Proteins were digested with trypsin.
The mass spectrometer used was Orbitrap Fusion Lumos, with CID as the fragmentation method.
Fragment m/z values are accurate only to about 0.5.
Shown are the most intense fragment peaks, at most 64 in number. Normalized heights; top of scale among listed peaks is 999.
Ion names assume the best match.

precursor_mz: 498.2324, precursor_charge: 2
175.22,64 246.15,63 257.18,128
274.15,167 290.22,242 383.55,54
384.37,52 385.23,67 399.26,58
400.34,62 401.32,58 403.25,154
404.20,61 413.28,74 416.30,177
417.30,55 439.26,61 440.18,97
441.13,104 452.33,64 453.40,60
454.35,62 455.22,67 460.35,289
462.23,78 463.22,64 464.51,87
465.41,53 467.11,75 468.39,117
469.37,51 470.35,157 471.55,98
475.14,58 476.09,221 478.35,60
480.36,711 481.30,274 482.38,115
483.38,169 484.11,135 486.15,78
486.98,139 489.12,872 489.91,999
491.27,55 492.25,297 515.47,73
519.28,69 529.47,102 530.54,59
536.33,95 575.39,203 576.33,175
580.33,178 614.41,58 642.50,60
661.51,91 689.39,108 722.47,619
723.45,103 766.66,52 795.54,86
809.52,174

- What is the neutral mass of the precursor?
  Applying (m/z − 1.00728) × 2 yields 994.450 Da.

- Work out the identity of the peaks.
  175.22 = y1, 290.22 = y2, 460.35 = y4, 575.39 = y5, 722.47 = y6, 809.52 = y7, 274.15 = b2, 536.33 = b4, 385.23 = y3-H2O, 246.15 = a2, 403.25 = b3-H2O or y3, 489.12 = p-H2O^2, 723.45 = y6+i

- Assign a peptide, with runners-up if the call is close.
  WSFDGIDR
Probability correct: 99%

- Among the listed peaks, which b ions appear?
  b2 and b4.